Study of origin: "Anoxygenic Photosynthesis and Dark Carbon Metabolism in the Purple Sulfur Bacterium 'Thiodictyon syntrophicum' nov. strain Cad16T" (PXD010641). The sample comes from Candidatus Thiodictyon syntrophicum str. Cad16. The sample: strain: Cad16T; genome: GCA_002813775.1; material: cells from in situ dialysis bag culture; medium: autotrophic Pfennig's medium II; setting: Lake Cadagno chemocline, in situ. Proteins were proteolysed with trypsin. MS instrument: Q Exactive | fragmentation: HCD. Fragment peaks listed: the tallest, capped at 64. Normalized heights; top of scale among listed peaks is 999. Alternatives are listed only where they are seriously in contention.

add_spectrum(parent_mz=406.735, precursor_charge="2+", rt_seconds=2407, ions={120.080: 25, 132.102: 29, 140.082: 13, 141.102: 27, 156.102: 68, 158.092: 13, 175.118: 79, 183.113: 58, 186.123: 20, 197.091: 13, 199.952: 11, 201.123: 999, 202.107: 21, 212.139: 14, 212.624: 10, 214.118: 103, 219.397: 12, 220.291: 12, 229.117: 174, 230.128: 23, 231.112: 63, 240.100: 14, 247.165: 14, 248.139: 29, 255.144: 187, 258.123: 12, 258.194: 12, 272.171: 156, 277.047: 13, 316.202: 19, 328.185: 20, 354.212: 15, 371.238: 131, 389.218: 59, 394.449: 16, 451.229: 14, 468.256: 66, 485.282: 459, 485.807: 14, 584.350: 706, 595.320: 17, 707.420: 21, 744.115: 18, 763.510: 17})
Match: DIVNVPR 99%
PTMs: none
Chemical formula: C35H61N11O11
Calculated monoisotopic mass: 811.4552 Da
Explained intensity: 82%
Protein: Twitching motility protein PilT (THSYN_20365, A0A2K8UBW8)
Location: 117-123
Measured neutral mass: 811.455 Da
Residues whose order the peaks leave open: D1-I2
Matched peaks:
175.118	y1
272.171	y2
371.238	y3
485.282	y4
584.350	y5
229.117	b2
328.185	b3
158.092	y1-17
255.144	y2-17
354.212	y3-17
468.256	y4-17
201.123	a2
186.123	int. VN-28
214.118	int. VN